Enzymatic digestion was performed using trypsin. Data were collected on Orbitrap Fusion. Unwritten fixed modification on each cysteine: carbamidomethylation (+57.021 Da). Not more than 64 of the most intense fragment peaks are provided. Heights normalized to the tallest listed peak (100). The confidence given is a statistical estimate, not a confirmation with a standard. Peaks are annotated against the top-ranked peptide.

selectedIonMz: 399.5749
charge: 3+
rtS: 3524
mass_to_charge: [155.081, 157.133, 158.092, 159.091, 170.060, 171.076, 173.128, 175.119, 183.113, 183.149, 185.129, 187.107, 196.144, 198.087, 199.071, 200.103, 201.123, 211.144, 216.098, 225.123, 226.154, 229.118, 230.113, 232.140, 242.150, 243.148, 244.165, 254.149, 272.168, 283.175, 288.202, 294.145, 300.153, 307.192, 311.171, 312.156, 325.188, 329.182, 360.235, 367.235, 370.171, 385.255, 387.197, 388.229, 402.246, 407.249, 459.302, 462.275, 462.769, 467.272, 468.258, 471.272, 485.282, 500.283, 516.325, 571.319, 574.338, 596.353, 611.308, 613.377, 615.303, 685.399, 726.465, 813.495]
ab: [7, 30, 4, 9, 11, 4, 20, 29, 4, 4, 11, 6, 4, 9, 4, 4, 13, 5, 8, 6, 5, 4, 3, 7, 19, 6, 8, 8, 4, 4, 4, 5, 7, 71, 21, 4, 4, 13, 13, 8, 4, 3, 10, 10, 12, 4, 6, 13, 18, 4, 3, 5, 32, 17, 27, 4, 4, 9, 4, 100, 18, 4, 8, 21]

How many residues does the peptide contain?
It has 12 residues.

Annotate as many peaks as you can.
  360.235 y3 +GRK
  459.302 y4 +V
  516.325 y5 +G
  613.377 y6 +P
  307.192 y6^2
  726.465 y7 +L
  813.495 y8 +S
  407.249 y8^2
  596.353 y6-17
  462.275 y9-18^2
  462.769 y9-17^2
  254.149 PGV internal
  311.171 PGVG internal
  329.182 LQS internal
  367.235 LPGV internal
  467.272 PGVGR internal

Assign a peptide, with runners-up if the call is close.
{"AALQSLPGVGRK": 0.99}

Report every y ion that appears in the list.
y3, y4, y5, y6, y7 and y8.

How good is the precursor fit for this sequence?
Since the calculated m/z is 399.5752, the error works out to -0.7 ppm.